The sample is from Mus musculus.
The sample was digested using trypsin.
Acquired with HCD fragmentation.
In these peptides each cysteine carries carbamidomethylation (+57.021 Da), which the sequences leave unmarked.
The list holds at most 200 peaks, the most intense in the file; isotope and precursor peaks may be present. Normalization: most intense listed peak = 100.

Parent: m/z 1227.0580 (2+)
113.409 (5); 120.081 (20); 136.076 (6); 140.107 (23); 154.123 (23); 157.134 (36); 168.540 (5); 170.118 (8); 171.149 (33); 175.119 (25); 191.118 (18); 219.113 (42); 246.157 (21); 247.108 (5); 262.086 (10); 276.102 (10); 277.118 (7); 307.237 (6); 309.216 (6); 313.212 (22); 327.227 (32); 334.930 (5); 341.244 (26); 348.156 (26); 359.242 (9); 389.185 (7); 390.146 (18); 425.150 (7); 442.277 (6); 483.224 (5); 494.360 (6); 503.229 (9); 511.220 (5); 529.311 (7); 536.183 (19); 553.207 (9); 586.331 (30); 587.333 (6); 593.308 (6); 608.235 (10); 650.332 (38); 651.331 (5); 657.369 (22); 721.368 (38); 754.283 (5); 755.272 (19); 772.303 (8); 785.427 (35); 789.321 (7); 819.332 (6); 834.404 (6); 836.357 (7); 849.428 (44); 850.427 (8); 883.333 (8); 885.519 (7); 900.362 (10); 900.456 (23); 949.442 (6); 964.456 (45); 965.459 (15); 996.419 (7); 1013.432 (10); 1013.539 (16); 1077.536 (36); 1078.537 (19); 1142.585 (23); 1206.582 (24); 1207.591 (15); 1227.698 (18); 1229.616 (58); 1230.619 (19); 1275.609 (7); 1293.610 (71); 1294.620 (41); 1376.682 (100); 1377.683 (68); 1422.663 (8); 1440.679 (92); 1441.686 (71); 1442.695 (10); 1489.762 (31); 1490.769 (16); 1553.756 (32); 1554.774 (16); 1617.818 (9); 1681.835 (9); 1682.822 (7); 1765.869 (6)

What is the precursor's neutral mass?
It comes to 2452.101 Da, via (m/z − 1.00728) × 2.

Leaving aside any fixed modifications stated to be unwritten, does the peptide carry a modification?
The answer is yes: oxidation on M6 and oxidation on M18.

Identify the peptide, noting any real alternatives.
{"AFEYNM[Oxidation]QIFSELDQAGSM[Oxidation]LAR": "confident"}

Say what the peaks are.
120.081 is immonium F | 136.076 is immonium Y | 175.119 is y1 | 191.118 is a2 | 219.113 is b2 | 246.157 is y2 | 262.086 is internal-NM[Oxidation] | 276.102 is internal-M[Oxidation]Q | 277.118 is internal-FE | 348.156 is b3 | 359.242 is y3 | 389.185 is internal-M[Oxidation]QI | 390.146 is internal-NM[Oxidation]Q | 425.150 is internal-YNM[Oxidation] | 442.277 is y4-CH4SO | 483.224 is a4 | 503.229 is internal-NM[Oxidation]QI | 511.220 is b4 | 529.311 is y5-CH4SO | 553.207 is internal-YNM[Oxidation]Q | 586.331 is y6-CH4SO | 587.333 is y6-CH4SO iso1 | 593.308 is y5 | 608.235 is b5-NH3 | 650.332 is y6 | 651.331 is y6 iso1 | 657.369 is y7-CH4SO | 721.368 is y7 | 754.283 is b6-H2O | 755.272 is b6-NH3 | 772.303 is b6 | 785.427 is y8-CH4SO | 836.357 is b7-CH4SO | 849.428 is y8 | 850.427 is y8 iso1 | 883.333 is b7-NH3 | 900.362 is b7 | 900.456 is y9-CH4SO | 949.442 is b8-CH4SO | 964.456 is y9 | 965.459 is y9 iso1 | 996.419 is b8-NH3 | 1013.432 is b8 | 1013.539 is y10-CH4SO | 1077.536 is y10 | 1078.537 is y10 iso1 | 1142.585 is y11-CH4SO | 1206.582 is y11 | 1207.591 is y11 iso1 | 1229.616 is y12-CH4SO | 1230.619 is y12-CH4SO iso1 | 1275.609 is y12-H2O | 1293.610 is y12 | 1294.620 is y12 iso1 | 1376.682 is y13-CH4SO | 1377.683 is y13-CH4SO iso1 | 1422.663 is y13-H2O | 1440.679 is y13 | 1441.686 is y13 iso1 | 1442.695 is y13 iso2 | 1489.762 is y14-CH4SO | 1490.769 is y14-CH4SO iso1 | 1553.756 is y14 | 1617.818 is y15-CH4SO | 1681.835 is y15

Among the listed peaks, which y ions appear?
y1, y2, y3, y5, y6, y7, y8, y9, y10, y11, y12, y13, y14 and y15.

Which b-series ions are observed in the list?
b2, b3, b4, b6, b7 and b8.

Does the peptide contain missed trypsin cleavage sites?
Missed sites: 0.